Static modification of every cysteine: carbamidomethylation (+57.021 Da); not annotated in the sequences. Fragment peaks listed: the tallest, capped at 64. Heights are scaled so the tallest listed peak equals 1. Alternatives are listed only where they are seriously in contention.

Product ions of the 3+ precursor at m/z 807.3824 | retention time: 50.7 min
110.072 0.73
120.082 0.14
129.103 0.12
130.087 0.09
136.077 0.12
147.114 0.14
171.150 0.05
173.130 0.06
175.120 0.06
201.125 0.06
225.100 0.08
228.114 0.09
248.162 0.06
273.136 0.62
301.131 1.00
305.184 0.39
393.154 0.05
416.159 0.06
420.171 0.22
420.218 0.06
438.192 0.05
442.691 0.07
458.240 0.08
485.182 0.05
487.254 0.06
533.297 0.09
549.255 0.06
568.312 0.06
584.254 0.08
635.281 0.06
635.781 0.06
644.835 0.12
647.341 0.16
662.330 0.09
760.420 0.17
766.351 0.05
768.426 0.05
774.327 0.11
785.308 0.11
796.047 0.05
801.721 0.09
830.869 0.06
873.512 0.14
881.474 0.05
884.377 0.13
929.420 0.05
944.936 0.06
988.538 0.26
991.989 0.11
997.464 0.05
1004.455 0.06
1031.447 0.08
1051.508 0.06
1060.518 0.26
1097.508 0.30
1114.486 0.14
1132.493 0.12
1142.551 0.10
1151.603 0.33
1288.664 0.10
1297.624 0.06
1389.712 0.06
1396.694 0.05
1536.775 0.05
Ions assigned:
147.114,y1 +K
248.162,y2 +T
305.184,y3 +G
533.297,y5 +LN(deam)
647.341,y6 +N
760.420,y7 +L
873.512,y8 +L
988.538,y9 +D
1151.603,y10 +Y
1288.664,y11 +H
644.835,y11++
1389.712,y12 +T
1536.775,y13 +F
991.989,y17++
1060.518,y18++ +H
301.131,b2 +HY
438.192,b3 +H
785.308,b6 +SME
393.154,b6++
884.377,b7 +V
442.691,b7++
1031.447,b8 +F
1132.493,b9 +T
635.281,b10++ +H
774.327,b12++ +YD
830.869,b13++ +L
129.103,y1-H2O
130.087,y1-NH3
1051.508,y18-H2O++
1114.486,b9-H2O
273.136,a2
225.100,HS internal
416.159,HYD internal
485.182,HSME internal
110.072,H immonium
120.082,F immonium
136.077,Y immonium
635.781,b10++ 13C
Suggested sequence: HYHSMEVFTHYDLLNLN(deam)GTK [confident]
Mods: deamidation on N17
Molecular formula: C109H158N28O33S
Monoisotopic mass: 2419.1267 Da
Precursor error: -0.5 ppm
Protein: Lysyl oxidase homolog 2 (LOXL2, Q9Y4K0)
Protein's organism: Homo sapiens
Neutral mass: 2419.125 Da
Order taken from the database: H1-Y2, S4-E6, L16-N17

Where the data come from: The sample material stems from Homo sapiens. For digestion, trypsin was used. Ion dissociation was performed by HCD.